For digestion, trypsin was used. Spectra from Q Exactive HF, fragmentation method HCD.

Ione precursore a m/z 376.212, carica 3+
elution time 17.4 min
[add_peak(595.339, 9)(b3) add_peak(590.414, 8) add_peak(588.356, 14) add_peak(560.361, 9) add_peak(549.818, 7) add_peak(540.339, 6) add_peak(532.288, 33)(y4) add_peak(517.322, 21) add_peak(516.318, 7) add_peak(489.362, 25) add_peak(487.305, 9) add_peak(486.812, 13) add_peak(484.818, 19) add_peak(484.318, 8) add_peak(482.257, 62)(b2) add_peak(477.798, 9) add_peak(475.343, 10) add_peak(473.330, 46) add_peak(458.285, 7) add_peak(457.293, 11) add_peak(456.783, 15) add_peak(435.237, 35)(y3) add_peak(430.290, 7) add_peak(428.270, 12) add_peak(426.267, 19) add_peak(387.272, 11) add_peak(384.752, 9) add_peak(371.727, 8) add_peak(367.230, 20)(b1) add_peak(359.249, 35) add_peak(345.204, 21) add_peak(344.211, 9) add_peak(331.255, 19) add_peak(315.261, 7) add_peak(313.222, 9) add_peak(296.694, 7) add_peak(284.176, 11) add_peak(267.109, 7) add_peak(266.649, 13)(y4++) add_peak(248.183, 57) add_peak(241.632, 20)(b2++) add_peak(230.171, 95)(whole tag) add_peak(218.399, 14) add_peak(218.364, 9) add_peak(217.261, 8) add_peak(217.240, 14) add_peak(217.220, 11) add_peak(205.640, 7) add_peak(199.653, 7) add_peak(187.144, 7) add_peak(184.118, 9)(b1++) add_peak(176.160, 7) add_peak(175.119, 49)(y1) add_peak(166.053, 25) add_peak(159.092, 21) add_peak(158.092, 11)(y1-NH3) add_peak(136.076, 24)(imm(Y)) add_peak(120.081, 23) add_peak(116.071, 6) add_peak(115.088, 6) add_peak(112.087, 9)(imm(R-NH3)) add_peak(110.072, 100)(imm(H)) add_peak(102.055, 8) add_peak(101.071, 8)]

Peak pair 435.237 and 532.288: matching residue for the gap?
The gap is 97.051, which matches proline (P), residue mass 97.053.

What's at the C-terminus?
R = arginine.

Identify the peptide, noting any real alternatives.
[TMT6plex]-HDLPPYR
Reliability: 90%
Next best: nothing close